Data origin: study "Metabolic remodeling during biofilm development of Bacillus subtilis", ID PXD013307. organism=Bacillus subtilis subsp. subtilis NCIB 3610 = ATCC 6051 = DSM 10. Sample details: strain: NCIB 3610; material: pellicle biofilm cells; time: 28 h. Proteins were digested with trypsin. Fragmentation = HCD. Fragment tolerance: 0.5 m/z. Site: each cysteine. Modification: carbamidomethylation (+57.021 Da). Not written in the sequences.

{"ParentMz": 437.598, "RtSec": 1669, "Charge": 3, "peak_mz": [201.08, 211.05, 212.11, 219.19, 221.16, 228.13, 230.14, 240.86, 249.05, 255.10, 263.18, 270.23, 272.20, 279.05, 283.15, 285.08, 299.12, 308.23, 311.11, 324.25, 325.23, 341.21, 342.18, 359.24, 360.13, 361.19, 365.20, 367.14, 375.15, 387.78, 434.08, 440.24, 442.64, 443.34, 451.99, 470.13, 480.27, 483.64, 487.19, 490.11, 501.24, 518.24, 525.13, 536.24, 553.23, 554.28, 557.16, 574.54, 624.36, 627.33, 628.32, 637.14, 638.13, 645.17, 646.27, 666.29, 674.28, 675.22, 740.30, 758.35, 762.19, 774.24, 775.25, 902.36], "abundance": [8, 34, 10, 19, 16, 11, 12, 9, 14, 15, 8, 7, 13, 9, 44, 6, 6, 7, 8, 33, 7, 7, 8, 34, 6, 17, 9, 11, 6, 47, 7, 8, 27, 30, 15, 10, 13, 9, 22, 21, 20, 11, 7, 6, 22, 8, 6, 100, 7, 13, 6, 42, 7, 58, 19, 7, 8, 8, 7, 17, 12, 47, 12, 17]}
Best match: TKPLILASQSPR, very high
Mods: none | Matched intensity: 37% | Bond coverage: 8 of 11 | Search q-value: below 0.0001 | Protein's organism: Bacillus subtilis | Neutral mass: 1309.772 Da | Order taken from the database: T1-K2, P3-L4, P11-R12
Fragment annotation: y5 (574.54) | y6 (645.17) | y3 (359.24) | y4 (487.19) | b5 (553.23) | y6 iso1 (646.27) | y7 (758.35) | y2-NH3 (255.10) | y2 (272.20) | b2 (230.14) | y4-NH3 (470.13) | b5 iso1 (554.28) | y3-NH3 (342.18) | b4 (440.24) | b6 (666.29) | y7-H2O (740.30) | y3-H2O (341.21) | b5-NH3 (536.24) | y5-NH3 (557.16) | a3 (299.12) | y3 iso1 (360.13)